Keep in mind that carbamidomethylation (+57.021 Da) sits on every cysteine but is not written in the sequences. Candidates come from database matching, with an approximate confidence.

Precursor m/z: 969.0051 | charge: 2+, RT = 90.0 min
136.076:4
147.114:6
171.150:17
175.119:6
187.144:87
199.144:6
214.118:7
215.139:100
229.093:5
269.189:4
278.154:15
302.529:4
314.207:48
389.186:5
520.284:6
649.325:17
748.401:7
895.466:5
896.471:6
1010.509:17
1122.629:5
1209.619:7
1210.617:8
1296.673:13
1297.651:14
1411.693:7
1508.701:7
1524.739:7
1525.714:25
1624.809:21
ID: TIVVNNSSLNFVELEMK - near certain
Mods: none | Theoretical neutral mass: 1935.9976 Da | Explained intensity: 76% | Residues whose order the peaks leave open: T1-I2, S8-N10, L14-E15
Peak identities: 147.114 y1, 171.150 int VV-CO, 187.144 a2, 199.144 int VV, 214.118 int VN, 215.139 b2, 229.093 int NN, 278.154 y2, 314.207 b3, 389.186 y3-H2O, 520.284 y4, 649.325 y5, 748.401 y6, 895.466 y7, 896.471 y7 isotope, 1209.619 y10, 1210.617 y10 isotope, 1296.673 y11, 1524.739 y13

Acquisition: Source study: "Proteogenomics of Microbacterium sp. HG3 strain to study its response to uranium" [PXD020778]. Sampled organism(s): Microbacterium sp. The sample: strain: HG3. Proteolysis: trypsin. Measured on Q Exactive HF.